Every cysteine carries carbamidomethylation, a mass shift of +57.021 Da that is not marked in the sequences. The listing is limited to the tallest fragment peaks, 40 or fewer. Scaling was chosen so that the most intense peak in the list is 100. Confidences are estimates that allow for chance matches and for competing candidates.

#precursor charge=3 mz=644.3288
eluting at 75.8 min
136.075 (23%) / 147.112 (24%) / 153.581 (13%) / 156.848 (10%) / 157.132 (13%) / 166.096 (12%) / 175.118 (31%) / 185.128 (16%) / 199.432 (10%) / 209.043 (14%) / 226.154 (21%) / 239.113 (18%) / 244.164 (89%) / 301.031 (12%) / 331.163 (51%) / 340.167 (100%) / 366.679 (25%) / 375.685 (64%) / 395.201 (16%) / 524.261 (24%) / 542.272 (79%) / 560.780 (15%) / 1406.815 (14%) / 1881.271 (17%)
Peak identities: {"y1+ +K": 147.11, "y2+ +P": 244.16, "b2+ +HT": 239.11, "b4+ +GV": 395.20, "b5+ +F": 542.27, "b6++ +H": 340.17, "b7++ +A": 375.69, "b11++": 560.78, "y2-H2O+": 226.15, "b5-H2O+": 524.26, "b6-H2O++": 331.16, "b7-H2O++": 366.68, "internal AI-CO": 157.13, "internal AI": 185.13, "immonium Y": 136.08}
Proposed sequence: HTGVFHAIAEGYGSFLPK
Estimated probability: 0.90
PTMs: none | Calculated mass: 1929.9737 Da | Error: -4.7 ppm | Bonds covered: 8 of 17 | From protein: DNA mismatch repair protein MutL (mutL, A0A0K2GGW3) | Residues: 266-283 | Residues the ladder does not order: H1-T2, G3-V4, I8-G11, Y12-L16

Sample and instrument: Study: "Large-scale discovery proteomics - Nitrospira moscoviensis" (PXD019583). The material is from Nitrospira moscoviensis. Digestion: trypsin. Which instrument? Q Exactive.